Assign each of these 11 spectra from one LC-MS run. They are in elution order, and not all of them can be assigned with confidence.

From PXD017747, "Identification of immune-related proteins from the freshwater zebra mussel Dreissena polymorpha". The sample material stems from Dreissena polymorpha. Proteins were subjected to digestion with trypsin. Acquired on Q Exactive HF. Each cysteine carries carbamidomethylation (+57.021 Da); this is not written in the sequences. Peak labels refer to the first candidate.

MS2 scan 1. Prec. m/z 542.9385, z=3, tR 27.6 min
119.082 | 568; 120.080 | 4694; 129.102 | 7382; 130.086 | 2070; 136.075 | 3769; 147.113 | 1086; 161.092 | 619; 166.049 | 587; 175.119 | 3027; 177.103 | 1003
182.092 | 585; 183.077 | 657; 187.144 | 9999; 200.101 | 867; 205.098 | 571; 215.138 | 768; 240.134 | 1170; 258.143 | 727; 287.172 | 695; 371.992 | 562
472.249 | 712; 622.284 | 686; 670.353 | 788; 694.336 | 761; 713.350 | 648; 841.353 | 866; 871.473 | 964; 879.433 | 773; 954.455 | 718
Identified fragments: none made
Likeliest peptide: no reliable match
Neutral mass: 1625.794 Da

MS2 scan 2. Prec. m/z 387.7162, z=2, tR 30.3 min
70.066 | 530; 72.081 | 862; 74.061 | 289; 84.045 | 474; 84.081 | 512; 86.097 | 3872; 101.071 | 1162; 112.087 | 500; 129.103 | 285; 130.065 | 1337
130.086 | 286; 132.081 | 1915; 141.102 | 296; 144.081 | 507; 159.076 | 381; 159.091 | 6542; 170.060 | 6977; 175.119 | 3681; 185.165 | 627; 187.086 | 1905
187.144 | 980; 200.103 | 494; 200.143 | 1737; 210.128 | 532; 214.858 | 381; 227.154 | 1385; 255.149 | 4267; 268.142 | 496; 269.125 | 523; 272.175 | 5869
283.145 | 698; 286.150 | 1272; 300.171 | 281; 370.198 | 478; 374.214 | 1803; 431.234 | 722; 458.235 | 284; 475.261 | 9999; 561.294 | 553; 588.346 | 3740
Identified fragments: 175.12 y1, 475.26 y5, 588.35 y6, 300.17 b2, 458.24 b4, 272.18 a2, 159.08 internal AS, 86.10 imm(L/I), 112.09 imm(R-NH3), 159.09 imm(W)
Likeliest peptide: WLASAAR (0.60); else none of these (0.40)
Neutral mass: 773.418 Da

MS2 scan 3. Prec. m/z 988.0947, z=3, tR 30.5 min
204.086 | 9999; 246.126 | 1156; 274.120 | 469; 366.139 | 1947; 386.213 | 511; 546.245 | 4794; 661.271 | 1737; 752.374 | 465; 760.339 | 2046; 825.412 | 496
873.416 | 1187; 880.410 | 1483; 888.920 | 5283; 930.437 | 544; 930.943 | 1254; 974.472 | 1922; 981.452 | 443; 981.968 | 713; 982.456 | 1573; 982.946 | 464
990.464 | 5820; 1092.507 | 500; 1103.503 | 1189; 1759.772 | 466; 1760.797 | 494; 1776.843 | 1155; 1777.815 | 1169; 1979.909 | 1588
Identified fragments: none made
Likeliest peptide: unassigned
Neutral mass: 2961.262 Da

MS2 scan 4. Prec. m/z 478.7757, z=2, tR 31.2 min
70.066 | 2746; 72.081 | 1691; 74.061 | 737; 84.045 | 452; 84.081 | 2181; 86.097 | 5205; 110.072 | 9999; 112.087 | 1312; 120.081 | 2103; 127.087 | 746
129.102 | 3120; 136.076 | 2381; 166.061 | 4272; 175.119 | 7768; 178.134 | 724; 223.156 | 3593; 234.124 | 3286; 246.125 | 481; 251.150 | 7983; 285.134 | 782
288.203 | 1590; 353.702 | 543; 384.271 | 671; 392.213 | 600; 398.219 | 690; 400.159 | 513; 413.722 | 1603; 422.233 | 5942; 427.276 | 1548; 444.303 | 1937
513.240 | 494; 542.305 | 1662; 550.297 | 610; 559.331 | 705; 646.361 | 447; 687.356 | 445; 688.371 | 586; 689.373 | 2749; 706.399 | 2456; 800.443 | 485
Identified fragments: 175.12 y1, 444.30 y3, 559.33 y4, 706.40 y5, 353.70 y5^2, 422.23 y6^2, 251.15 b2, 398.22 b3, 427.28 y3-NH3, 542.31 y4-NH3, 689.37 y5-NH3, 413.72 y6-NH3^2, 223.16 a2, 285.13 internal HF, 400.16 internal HFD, 86.10 imm(L/I), 110.07 imm(H), 112.09 imm(R-NH3), 120.08 imm(F)
Likeliest peptide: LHFDIRR (0.85); else none of these (0.15)
Bonds covered: 5 of 6 | Taxon: Dreissena polymorpha | Neutral mass: 955.537 Da

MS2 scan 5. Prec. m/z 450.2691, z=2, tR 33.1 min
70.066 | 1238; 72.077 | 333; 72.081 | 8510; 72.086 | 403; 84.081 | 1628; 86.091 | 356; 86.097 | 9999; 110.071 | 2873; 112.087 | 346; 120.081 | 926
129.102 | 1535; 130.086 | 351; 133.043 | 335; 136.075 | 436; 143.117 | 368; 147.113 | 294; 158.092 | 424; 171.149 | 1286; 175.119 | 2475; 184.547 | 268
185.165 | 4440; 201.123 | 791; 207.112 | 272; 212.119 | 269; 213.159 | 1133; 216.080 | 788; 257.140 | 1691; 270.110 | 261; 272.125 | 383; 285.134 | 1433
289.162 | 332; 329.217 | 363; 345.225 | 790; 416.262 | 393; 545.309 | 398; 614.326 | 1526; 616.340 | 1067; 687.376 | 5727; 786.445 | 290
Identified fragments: 175.12 y1, 416.26 y3, 545.31 y4, 616.34 y5, 687.38 y6, 786.45 y7, 213.16 b2, 158.09 y1-NH3, 185.17 a2, 272.13 internal AAE, 72.08 imm(V), 86.10 imm(L/I), 112.09 imm(R-NH3)
Likeliest peptide: IVAAELQR (0.95)
Bonds covered: 6 of 7 | Taxon: Dreissena polymorpha | Neutral mass: 898.524 Da

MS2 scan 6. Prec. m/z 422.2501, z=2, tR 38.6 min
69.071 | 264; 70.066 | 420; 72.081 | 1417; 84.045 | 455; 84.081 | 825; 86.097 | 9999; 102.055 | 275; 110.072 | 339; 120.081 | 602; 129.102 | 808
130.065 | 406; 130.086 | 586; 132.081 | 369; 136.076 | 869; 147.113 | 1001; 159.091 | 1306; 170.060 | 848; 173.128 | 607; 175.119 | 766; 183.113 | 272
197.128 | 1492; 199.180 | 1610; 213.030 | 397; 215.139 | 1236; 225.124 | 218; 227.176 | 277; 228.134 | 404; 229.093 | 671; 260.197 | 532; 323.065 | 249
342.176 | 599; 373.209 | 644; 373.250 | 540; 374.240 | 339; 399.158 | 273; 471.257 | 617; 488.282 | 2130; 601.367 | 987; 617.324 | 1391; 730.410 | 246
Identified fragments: 147.11 y1, 260.20 y2, 374.24 y3, 488.28 y4, 601.37 y5, 129.10 y1-H2O, 130.09 y1-NH3, 471.26 y4-NH3, 225.12 b2-H2O, 102.06 a1, 215.14 a2, 199.18 internal LI-CO, 227.18 internal LI, 228.13 internal IN, 229.09 internal NN, 342.18 internal INN, 84.05 imm(E-H2O), 84.08 imm(K-NH3), 86.10 imm(L/I)
Likeliest peptide: ELINNLK (0.90)
Bonds covered: 5 of 6 | Neutral mass: 842.486 Da

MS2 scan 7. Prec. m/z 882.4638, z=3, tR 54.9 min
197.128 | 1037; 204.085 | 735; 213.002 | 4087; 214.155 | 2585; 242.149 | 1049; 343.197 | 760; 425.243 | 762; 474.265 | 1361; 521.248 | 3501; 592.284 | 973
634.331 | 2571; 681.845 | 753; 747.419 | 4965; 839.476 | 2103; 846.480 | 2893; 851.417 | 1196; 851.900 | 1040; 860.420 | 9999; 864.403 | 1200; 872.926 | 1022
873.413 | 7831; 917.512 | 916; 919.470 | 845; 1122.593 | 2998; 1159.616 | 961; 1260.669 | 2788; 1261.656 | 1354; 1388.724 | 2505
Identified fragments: none made
Likeliest peptide: no confident match
Neutral mass: 2644.370 Da

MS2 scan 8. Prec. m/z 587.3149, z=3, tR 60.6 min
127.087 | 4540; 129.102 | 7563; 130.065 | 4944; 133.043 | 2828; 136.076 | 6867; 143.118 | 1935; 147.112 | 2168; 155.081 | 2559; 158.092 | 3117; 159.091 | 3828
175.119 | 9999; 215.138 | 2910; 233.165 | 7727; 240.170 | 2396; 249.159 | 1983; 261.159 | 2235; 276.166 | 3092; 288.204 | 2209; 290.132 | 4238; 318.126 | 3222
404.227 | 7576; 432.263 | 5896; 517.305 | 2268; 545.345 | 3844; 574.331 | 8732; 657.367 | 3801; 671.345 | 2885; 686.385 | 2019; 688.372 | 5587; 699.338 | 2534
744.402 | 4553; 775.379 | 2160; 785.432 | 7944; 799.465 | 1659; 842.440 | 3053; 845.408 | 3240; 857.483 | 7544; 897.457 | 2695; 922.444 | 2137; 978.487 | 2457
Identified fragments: none made
Likeliest peptide: no peptide assigned
Neutral mass: 1758.923 Da

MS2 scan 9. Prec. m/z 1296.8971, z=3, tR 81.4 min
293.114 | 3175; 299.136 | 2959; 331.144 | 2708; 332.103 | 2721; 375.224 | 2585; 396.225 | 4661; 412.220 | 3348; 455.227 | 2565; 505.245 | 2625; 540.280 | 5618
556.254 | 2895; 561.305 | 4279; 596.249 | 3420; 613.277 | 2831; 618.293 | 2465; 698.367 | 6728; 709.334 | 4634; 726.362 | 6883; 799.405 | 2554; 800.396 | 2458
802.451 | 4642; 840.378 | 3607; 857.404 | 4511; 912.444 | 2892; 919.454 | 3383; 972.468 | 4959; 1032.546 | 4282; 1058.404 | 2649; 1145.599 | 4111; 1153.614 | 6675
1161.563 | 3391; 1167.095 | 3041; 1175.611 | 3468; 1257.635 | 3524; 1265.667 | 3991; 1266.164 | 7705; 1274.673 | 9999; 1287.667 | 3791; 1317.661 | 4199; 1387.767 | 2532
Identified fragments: none made
Likeliest peptide: no reliable match
Neutral mass: 3887.669 Da

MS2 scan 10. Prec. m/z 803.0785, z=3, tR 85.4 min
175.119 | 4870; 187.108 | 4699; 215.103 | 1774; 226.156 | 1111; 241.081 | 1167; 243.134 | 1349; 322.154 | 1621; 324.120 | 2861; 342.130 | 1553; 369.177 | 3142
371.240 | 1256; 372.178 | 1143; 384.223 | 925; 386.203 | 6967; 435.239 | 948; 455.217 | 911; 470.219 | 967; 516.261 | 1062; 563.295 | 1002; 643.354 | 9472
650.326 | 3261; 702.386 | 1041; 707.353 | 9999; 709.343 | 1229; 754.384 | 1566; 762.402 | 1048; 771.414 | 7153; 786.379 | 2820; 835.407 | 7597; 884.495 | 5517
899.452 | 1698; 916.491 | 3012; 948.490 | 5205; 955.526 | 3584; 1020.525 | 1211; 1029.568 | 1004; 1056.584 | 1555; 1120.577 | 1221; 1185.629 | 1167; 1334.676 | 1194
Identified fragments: none made
Likeliest peptide: unassigned
Neutral mass: 2406.214 Da

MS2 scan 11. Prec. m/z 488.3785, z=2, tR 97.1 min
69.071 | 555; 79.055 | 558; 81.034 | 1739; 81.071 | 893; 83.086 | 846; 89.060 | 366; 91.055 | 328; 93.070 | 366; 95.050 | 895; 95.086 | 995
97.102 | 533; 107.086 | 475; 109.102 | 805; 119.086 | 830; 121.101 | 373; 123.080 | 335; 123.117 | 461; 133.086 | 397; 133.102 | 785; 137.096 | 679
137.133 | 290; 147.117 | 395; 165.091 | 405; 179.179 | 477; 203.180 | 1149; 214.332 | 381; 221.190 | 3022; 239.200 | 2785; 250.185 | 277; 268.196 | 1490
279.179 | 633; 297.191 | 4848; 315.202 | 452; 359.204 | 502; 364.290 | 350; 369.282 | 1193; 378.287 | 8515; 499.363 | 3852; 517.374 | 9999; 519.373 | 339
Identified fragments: none made
Likeliest peptide: unknown
Neutral mass: 974.742 Da